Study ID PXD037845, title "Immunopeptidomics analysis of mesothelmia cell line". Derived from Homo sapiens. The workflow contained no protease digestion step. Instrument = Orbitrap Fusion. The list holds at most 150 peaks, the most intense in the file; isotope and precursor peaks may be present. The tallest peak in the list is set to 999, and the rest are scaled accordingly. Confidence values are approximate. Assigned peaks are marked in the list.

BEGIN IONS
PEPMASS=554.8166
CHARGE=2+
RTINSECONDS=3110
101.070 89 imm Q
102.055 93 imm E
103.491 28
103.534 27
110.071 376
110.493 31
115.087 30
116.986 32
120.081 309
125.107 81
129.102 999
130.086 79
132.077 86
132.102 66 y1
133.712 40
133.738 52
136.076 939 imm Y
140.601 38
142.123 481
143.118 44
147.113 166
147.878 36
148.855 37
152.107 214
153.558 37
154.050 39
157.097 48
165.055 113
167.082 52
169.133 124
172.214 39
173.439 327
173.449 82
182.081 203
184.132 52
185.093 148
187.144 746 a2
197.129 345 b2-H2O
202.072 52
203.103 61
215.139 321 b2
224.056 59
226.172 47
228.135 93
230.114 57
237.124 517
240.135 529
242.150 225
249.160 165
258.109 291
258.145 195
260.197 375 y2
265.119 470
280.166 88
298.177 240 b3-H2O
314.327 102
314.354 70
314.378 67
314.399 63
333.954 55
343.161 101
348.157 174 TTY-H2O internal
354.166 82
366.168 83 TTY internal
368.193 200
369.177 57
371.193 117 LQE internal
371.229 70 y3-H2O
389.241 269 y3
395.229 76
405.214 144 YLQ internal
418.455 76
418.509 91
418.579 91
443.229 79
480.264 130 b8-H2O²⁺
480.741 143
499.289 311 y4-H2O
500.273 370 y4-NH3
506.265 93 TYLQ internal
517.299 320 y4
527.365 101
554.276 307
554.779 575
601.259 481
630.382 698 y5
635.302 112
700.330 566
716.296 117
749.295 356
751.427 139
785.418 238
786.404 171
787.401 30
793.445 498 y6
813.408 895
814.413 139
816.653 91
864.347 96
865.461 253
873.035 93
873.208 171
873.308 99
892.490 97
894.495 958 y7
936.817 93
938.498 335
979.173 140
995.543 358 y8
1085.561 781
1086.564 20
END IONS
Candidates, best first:
* LTTYLQEKL, very high
Mods: none
Elemental formula: C51H85N11O16
Theoretical neutral mass: 1107.6176 Da
Mass error: +1.0 ppm
Bonds covered: 8 of 8